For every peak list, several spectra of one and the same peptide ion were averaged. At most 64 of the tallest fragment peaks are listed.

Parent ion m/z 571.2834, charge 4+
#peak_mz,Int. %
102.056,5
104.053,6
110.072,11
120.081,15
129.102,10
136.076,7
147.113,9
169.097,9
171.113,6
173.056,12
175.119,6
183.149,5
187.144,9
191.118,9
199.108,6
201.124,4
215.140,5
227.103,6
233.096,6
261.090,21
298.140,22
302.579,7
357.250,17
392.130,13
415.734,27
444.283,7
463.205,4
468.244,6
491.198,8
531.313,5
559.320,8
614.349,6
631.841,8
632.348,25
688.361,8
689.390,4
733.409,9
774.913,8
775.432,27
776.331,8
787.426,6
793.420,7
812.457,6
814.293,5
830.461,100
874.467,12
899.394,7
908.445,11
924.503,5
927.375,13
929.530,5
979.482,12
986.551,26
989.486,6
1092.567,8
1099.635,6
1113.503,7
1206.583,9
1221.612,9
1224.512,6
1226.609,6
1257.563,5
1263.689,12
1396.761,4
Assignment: MEM(ox)VYCLPAELGVPTTSSPLK (prob. 0.80) or MEMVYCLP(ox)AELGVPTTSSPLK (prob. 0.10)
The site of the modification is ambiguous.
Organism: Escherichia coli
Ion assignments under the best match:
* 102.056 = imm(E)
* 104.053 = imm(M)
* 129.102 = y1-H2O
* 136.076 = imm(Y)
* 147.113 = y1
* 169.097 = int. PA
* 171.113 = int. LG
* 199.108 = int. PT
* 233.096 = a2
* 261.090 = b2
* 298.140 = int. PAE
* 357.250 = y3
* 415.734 = y8^2+
* 444.283 = y4
* 468.244 = int. PAELG
* 531.313 = y5
* 614.349 = y6-H2O
* 733.409 = y7
* 812.457 = y8-H2O
* 830.461 = y8
* 929.530 = y9
* 986.551 = y10
* 1099.635 = y11
* 1396.761 = y14

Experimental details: The biological source of the sample is Escherichia coli. Fragmented using HCD.